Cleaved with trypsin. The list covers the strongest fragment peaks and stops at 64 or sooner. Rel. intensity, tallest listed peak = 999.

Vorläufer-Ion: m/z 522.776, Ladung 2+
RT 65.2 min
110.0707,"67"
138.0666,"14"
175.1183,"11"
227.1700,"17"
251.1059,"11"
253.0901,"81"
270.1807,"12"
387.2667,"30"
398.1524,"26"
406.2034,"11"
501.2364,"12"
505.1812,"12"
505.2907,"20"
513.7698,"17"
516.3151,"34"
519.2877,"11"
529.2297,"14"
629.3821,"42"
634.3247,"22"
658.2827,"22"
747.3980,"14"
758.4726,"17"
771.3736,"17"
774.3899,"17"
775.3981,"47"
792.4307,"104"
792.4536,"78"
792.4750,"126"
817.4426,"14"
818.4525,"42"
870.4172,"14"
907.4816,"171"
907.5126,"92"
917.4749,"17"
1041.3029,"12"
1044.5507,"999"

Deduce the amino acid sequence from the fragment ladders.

Since the precursor at m/z 522.776 has charge 2+, its neutral mass is 1043.537 Da.

y fragments, read from the C-terminus, starting with one water and one proton (19.018):
y1 175.1183: +156.1005 = R
y3 387.2667: +212.1484 = tentatively L/I + V, order unknown
y4 516.3151: +129.0484 = E
y5 629.3821: +113.0670 = L/I
y6 792.4536: +163.0715 = Y
y7 907.4816: +115.0280 = D
What is left from the last y ion to MH+: 137.06 = H

b-ion ladder, read starting at the N-terminus, from a single proton (1.007):
b2 253.0901: +252.0828 = tentatively D + H, order unknown
b4 529.2297: +276.1396 = tentatively L/I + Y, order unknown
b5 658.2827: +129.0530 = E
b6 771.3736: +113.0909 = L/I
Whole peptide (MH+, less water) minus the last b ion: 255.16 = tentatively R + V, order unknown

b 771.3736 plus y 175.1183 differs from the neutral mass plus two protons by 99.06 = V

Spectrum assigned to HDYLELVR (calc. 1043.540 Da). The steps do not tell L from I, so the letters chosen there are not shown by the ladders.

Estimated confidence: 0.99
Peak labels: 175.1183 [y1], 387.2667 [y3], 516.3151 [y4], 629.3821 [y5], 792.4536 [y6], 907.4816 [y7], 253.0901 [b2], 529.2297 [b4], 658.2827 [b5], 771.3736 [b6], 870.4172 [b7], 398.1524 [b3-18], 513.7698 [prec-18(2+)], 110.0707 [imm. H]